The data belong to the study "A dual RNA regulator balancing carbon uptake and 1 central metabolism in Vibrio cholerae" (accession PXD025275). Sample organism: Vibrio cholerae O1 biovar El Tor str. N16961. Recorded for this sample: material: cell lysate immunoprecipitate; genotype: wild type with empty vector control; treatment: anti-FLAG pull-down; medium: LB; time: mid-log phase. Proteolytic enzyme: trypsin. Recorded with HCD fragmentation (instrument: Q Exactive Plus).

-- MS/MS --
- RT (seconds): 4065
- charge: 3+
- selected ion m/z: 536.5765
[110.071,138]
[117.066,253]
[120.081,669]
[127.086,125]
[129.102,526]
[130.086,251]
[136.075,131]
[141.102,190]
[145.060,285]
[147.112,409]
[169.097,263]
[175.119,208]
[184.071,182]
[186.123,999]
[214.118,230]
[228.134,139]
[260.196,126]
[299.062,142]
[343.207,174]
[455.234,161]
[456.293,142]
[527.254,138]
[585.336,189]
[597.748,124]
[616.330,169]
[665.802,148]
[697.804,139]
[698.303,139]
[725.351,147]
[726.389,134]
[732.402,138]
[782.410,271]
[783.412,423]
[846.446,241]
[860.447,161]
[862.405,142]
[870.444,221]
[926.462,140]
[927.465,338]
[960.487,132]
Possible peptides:
  NVAGM[Oxidation]EGAHSTEFNK 90%
Calculated mass: 1606.7046 Da | Precursor mass error: +1.9 ppm | Share of listed intensity explained: 44% | Taxon: Vibrio cholerae
Ion assignments: y1 +K (147.112), y6 (725.351), y7 +H (862.405), y13(2+) (697.804), b2 +NV (214.118), y1-H2O (129.102), y1-NH3 (130.086), y13-CH4SO(2+) (665.802), a2 (186.123), int(VAG) (228.134), Imm-H (110.071), Imm-F (120.081), y13(2+)+i (698.303)